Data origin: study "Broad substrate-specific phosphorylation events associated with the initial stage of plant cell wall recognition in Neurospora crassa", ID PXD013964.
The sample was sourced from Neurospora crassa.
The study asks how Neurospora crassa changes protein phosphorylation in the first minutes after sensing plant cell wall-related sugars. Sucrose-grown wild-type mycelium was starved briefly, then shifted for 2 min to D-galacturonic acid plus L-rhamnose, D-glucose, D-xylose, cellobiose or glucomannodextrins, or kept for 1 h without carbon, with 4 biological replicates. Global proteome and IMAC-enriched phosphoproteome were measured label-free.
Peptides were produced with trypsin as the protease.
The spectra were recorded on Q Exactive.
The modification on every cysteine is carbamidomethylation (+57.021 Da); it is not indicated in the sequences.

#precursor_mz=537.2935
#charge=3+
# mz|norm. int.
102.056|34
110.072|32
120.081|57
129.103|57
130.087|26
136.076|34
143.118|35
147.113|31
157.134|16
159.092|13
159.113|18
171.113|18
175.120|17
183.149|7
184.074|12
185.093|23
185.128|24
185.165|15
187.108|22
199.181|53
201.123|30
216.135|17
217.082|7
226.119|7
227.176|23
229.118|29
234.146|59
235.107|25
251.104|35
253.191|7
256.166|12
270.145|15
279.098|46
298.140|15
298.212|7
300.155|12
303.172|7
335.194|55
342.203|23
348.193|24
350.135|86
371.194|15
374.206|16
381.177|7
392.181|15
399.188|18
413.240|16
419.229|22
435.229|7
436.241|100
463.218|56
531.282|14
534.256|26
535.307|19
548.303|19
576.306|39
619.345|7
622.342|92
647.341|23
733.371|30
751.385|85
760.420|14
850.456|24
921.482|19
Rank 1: LLDYALAVESVTTSK (prob. 99%)
Modified residues: none; Elemental formula: C72H120N16O25; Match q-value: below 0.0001; Organism: Neurospora crassa; Measured neutral mass: 1608.859 Da
Peak annotations:
  102.056 Imm-E
  129.103 y1-H2O
  130.087 y1-NH3
  136.076 Imm-Y
  143.118 internal AV-CO
  147.113 y1
  157.134 internal AL-CO
  159.092 y3-H2O++
  159.113 internal SV-CO
  171.113 internal AV
  185.128 internal AL
  187.108 internal SV
  199.181 a2
  201.123 internal VT
  216.135 y2-H2O
  217.082 internal ES
  227.176 b2
  229.118 internal LD
  234.146 y2
  235.107 internal YA
  251.104 internal DY-CO
  256.166 internal ALA
  279.098 internal DY
  300.155 internal AVE
  335.194 y3
  342.203 b3
  348.193 internal YAL
  350.135 internal DYA
  392.181 internal LDY
  413.240 internal LAVE
  419.229 internal YALA
  436.241 y4
  463.218 internal LDYA
  535.307 y5
  576.306 b5
  622.342 y6
  733.371 y7-H2O
  751.385 y7
  760.420 b7
  850.456 y8
  921.482 y9